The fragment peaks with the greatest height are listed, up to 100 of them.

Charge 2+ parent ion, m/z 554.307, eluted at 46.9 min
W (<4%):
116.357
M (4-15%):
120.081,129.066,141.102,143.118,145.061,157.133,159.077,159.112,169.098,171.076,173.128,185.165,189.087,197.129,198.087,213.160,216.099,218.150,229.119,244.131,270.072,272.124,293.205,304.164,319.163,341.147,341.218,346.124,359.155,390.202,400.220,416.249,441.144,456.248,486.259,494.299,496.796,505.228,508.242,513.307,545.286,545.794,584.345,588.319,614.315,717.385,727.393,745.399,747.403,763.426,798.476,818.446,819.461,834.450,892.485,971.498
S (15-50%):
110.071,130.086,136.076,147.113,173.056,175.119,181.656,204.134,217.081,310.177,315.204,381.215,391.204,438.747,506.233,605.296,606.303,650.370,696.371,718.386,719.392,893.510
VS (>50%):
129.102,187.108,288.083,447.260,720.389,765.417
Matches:
* DVKDGVIAYK | almost certain, 99%
Mods: none
Share of listed intensity explained: 44%
Cleavages seen: 7 of 9
Species: Mycobacterium tuberculosis
Residues whose order the peaks leave open: D4-V6
Peak labels: [(129.102, "y1-H2O"), (130.086, "y1-NH3"), (136.076, "imm Y"), (147.113, "y1"), (187.108, "a2"), (272.124, "internal-DGV"), (310.177, "y2"), (315.204, "a3"), (341.218, "internal-GVIA"), (381.215, "y3"), (391.204, "b8-NH3²⁺"), (400.220, "internal-VKDG"), (438.747, "y8-NH3²⁺"), (447.260, "y8²⁺"), (494.299, "y4"), (496.796, "y9²⁺"), (545.794, "prec-NH3²⁺"), (614.315, "b6"), (727.393, "b7"), (747.403, "y7-H2O"), (765.417, "y7"), (893.510, "y8")]

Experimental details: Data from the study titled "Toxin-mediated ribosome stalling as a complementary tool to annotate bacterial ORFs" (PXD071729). In terms of species, the sample is from Mycobacterium tuberculosis H37Rv. The digesting enzyme was trypsin. Note that the instrument was Orbitrap Eclipse.